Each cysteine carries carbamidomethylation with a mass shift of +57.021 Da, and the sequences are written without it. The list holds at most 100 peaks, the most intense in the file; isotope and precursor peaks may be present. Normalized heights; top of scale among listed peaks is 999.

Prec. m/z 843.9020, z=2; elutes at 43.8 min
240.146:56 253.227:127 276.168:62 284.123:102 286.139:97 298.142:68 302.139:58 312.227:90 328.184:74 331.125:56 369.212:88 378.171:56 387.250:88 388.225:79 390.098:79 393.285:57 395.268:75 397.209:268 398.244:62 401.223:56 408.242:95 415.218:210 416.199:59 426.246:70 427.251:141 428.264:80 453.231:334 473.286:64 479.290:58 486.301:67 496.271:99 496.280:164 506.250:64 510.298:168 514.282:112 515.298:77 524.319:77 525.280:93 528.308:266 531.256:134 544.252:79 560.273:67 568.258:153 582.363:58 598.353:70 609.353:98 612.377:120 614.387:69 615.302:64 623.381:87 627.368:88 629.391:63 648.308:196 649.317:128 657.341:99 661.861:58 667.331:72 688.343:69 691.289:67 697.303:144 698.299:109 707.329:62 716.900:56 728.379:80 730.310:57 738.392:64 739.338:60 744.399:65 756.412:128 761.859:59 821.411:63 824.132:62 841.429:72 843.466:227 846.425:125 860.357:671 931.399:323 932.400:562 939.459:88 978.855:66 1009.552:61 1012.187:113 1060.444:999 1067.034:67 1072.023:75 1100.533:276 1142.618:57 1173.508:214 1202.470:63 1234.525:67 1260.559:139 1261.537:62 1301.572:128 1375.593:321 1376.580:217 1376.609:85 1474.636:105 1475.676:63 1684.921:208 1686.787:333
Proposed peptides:
#1 VIVDSLEAYEDFMR: 99%
Molecular formula: C75H115N17O25S
Monoisotopic mass: 1685.7971 Da
Intensity explained: 36%
Bonds covered: 10 of 13
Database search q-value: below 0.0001
From protein: AsnC-family transcriptional regulator (CCNA_03270, A0A0H3CEG3)
Position in protein: 108-121
Fragment ions: 312.227 -> b3+; 328.184 -> int IVD; 415.218 -> int IVDS; 427.251 -> b4+; 453.231 -> y3+; 496.280 -> b5-H2O+; 514.282 -> b5+; 568.258 -> y4+; 609.353 -> b6-H2O+; 627.368 -> b6+; 697.303 -> y5+; 738.392 -> b7-H2O+; 756.412 -> b7+; 860.357 -> y6+; 931.399 -> y7+; 1060.444 -> y8+; 1173.508 -> y9+; 1260.559 -> y10+; 1375.593 -> y11+; 1474.636 -> y12+

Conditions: This one is from Caulobacter vibrioides NA1000. Sample conditions: strain: NA1000; material: whole cells. Enzyme: trypsin. Acquisition was done on timsTOF Pro.